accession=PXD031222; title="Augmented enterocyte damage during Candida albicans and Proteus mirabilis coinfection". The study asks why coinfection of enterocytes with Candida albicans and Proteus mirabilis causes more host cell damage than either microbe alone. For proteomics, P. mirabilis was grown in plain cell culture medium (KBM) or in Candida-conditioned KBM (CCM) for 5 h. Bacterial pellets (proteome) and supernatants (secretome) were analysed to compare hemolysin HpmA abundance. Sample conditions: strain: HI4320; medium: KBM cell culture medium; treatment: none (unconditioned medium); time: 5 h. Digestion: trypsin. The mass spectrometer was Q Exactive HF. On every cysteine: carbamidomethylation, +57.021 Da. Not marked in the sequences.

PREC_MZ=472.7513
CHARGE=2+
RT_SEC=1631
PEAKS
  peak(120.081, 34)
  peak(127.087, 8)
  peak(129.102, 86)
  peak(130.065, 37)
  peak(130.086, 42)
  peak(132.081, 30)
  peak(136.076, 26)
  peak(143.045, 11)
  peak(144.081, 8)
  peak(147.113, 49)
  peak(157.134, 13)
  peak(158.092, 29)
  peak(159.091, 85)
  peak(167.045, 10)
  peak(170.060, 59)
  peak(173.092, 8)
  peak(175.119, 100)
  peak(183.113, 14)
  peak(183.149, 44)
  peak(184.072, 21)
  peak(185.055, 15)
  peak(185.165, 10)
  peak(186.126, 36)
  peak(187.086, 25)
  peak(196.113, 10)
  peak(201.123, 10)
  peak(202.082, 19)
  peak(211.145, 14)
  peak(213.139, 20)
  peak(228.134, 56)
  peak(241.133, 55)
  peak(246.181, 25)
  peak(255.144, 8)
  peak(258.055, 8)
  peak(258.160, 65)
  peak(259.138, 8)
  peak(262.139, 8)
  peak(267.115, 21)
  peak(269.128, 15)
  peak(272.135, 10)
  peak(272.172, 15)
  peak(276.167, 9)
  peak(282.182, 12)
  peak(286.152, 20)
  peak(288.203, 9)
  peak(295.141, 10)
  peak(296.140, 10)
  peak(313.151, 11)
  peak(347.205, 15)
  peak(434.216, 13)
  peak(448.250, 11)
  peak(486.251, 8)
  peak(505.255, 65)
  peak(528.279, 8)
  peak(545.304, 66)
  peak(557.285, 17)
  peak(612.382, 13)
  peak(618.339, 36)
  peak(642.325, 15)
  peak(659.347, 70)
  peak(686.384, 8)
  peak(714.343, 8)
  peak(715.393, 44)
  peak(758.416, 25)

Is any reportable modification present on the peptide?
No, there is none to report.

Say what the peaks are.
y1-NH3	158.092
imm(W)	159.091
y1	175.119
a2	258.160
y2-NH3	259.138
y2	276.167
b2	286.152
int(NPT-H2O)	295.141
int(NPT)	313.151
y3	347.205
y4	448.250
y5-NH3	528.279
y5	545.304
y6-NH3	642.325
y6	659.347
y7	758.416

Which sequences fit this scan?
WVNPTATR
Match probability: 99%
Could also be: nothing close
Likely also present: NDPLAMQR, charge 2, m/z 472.73; its peaks: y3 434.216, y4 505.255, y5 618.339, y6 715.393